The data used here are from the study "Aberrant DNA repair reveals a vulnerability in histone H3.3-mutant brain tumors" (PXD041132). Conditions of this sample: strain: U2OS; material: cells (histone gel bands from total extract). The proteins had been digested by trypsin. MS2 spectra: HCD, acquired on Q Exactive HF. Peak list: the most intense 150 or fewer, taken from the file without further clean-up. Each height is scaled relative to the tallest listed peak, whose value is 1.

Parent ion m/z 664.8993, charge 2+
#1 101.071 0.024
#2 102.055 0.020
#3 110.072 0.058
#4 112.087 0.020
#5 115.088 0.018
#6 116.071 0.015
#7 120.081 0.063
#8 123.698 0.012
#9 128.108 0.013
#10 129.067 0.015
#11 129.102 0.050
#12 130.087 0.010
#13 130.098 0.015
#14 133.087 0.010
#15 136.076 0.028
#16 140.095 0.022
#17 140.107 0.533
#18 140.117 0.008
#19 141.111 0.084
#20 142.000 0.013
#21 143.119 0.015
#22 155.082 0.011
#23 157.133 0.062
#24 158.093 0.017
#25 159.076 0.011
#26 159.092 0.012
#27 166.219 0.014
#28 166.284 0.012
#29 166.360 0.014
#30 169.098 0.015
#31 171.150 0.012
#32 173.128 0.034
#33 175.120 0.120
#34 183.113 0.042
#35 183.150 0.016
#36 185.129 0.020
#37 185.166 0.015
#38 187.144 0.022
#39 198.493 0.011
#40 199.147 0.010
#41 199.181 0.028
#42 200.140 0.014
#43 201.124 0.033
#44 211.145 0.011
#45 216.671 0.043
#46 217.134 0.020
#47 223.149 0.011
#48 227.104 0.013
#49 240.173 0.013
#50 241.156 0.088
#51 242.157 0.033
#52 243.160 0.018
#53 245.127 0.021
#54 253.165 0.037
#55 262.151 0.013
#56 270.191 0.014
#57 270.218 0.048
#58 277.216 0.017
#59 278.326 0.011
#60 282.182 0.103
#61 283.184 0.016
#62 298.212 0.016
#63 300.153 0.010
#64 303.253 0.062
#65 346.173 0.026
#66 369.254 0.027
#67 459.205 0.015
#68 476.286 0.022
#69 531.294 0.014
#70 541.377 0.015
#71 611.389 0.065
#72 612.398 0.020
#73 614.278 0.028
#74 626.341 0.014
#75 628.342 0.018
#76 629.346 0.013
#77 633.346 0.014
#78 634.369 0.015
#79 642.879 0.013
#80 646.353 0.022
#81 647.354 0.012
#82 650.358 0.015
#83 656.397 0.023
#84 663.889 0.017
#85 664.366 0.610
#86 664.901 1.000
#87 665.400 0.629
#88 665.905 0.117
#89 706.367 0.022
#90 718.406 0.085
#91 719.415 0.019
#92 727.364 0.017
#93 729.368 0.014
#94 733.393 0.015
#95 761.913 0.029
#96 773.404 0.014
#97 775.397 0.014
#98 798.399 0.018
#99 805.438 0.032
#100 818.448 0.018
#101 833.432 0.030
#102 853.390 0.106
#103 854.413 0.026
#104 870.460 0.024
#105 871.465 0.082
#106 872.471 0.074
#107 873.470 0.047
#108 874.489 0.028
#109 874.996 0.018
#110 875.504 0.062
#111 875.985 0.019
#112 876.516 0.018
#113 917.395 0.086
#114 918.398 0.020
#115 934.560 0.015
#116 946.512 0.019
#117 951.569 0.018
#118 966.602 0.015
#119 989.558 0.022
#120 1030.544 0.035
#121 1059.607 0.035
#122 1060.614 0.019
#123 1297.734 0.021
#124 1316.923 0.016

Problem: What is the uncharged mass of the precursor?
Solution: Subtract 1.00728 from the m/z and multiply the result by 2: 1327.784 Da.

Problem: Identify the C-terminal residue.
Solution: R, arginine.

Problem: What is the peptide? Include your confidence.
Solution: LRLLDLELTSR, secure

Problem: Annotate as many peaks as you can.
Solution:
- 102.055: E immonium
- 112.087: R-NH3 immonium
- 158.093: y1-NH3
- 175.120: y1
- 245.127: y2-NH3
- 253.165: b2-NH3
- 262.151: y2
- 270.191: b2
- 346.173: y3-NH3
- 476.286: y4
- 611.389: b5
- 612.398: b5 13C
- 656.397: precursor-NH3(2+)
- 664.901: precursor(2+)
- 665.400: precursor(2+) 13C
- 665.905: precursor(2+) 13C2
- 718.406: y6
- 719.415: y6 13C
- 833.432: y7
- 946.512: y8
- 966.602: b8
- 1059.607: y9
- 1060.614: y9 13C

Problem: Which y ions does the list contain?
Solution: y1, y2, y4, y6, y7, y8 and y9.

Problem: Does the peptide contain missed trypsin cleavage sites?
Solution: 1 (after R2).